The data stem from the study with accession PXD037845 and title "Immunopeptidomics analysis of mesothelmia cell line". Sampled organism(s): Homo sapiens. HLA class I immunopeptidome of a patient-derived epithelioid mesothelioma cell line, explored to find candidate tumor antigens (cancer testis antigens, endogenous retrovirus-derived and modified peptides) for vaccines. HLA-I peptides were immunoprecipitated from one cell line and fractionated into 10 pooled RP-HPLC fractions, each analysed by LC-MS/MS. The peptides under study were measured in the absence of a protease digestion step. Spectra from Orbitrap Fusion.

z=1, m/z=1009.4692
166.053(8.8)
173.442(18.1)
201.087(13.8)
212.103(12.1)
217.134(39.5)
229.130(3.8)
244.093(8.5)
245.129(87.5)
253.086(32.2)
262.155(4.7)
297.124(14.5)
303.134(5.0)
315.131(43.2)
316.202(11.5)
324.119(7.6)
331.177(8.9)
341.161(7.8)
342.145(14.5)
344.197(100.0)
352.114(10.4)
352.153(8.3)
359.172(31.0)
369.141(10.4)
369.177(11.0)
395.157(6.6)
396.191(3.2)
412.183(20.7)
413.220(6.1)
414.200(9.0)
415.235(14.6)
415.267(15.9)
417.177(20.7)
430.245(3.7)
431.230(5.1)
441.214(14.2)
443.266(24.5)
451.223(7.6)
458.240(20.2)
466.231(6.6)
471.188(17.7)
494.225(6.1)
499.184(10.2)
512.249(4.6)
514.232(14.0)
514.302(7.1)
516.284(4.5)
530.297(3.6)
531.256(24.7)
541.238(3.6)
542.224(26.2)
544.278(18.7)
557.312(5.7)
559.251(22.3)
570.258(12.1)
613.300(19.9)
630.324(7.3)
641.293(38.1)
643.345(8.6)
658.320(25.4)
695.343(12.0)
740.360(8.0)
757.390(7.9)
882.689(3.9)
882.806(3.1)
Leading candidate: AENPFVVSM[+15.9949]
Match probability: 99%
Alternative assignments: -
Chemical formula: C44H68N10O15S
Monoisotopic mass: 1008.4586 Da
Precursor error: +3.3 ppm
Explained intensity: 49%
Cleavages seen: 7 of 8
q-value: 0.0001
Measured neutral mass: 1008.462 Da
Residues whose order the peaks leave open: A1-E2
Labelled peaks: y_1 166.053 | y_2 253.086 | y_3 352.153 | y_4 451.223 | y_6 695.343 | b_2 201.087 | b_3 315.131 | b_4 412.183 | b_5 559.251 | b_6 658.320 | b_7 757.390 | b_4-NH3 395.157 | b_5-H2O 541.238 | b_5-NH3 542.224 | b_6-NH3 641.293 | b_7-NH3 740.360 | a_5 531.256 | a_6 630.324 | internal PFV 344.197 | internal NPF 359.172 | internal PFVV 443.266 | internal NPFV 458.240 | internal PFVVS 530.297